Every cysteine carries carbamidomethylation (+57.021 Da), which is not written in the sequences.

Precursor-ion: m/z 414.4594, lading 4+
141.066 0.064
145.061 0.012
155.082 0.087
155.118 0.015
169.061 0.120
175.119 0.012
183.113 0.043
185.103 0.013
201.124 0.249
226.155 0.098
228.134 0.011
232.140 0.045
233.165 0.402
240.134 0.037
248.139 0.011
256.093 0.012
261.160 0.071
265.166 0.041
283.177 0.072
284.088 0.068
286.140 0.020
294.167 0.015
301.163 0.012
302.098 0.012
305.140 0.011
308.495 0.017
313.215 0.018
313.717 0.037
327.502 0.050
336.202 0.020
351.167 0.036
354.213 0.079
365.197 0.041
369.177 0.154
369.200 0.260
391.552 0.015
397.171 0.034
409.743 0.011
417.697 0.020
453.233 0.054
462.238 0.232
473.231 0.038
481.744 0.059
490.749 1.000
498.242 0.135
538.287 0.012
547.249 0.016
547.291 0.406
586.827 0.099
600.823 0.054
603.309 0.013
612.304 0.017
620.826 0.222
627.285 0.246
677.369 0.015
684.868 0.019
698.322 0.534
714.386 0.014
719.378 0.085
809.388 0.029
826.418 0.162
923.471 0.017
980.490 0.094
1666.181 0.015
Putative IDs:
#1 EGDLFIGPKAEEHRG 0.50
#2 EGDIFIGPKAEEHRG 0.50
The I/L forms fit the peaks equally well.
Precursor neutral mass: 1653.808 Da
Fragment assignments, assuming the first:
141.066 0.064 n/a
145.061 0.012 n/a
155.082 0.087 int GP
155.118 0.015 n/a
169.061 0.120 b2-H2O
175.119 0.012 n/a
183.113 0.043 n/a
185.103 0.013 y3++
201.124 0.249 n/a
226.155 0.098 int PK
228.134 0.011 n/a
232.140 0.045 y2
233.165 0.402 int LF-CO
240.134 0.037 n/a
248.139 0.011 n/a
256.093 0.012 n/a
261.160 0.071 int LF
265.166 0.041 n/a
283.177 0.072 int GPK
284.088 0.068 b3-H2O
286.140 0.020 int GDL
294.167 0.015 int HR
301.163 0.012 n/a
302.098 0.012 b3
305.140 0.011 y5-H2O++
308.495 0.017 y8+++
313.215 0.018 n/a
313.717 0.037 n/a
327.502 0.050 y9+++
336.202 0.020 n/a
351.167 0.036 n/a
354.213 0.079 int GPKA
365.197 0.041 y10+++
369.177 0.154 n/a
369.200 0.260 y3
391.552 0.015 n/a
397.171 0.034 b4-H2O
409.743 0.011 n/a
417.697 0.020 n/a
453.233 0.054 y8-H2O++
462.238 0.232 y8++
473.231 0.038 n/a
481.744 0.059 y9-H2O++
490.749 1.000 y9++
498.242 0.135 y4
538.287 0.012 y10-H2O++
547.249 0.016 n/a
547.291 0.406 y10++
586.827 0.099 n/a
600.823 0.054 n/a
603.309 0.013 n/a
612.304 0.017 n/a
620.826 0.222 y11++
627.285 0.246 y5
677.369 0.015 y12++
684.868 0.019 n/a
698.322 0.534 y6
714.386 0.014 n/a
719.378 0.085 n/a
809.388 0.029 y7-NH3
826.418 0.162 y7
923.471 0.017 y8
980.490 0.094 y9
1666.181 0.015 n/a

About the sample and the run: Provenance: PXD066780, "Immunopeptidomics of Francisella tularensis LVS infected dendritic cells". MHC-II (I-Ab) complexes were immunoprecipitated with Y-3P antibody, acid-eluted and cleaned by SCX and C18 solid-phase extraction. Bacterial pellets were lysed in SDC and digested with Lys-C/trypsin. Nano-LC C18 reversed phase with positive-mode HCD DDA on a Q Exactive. No protease digestion was performed before the peptides were measured. Analysis was carried out on Q Exactive.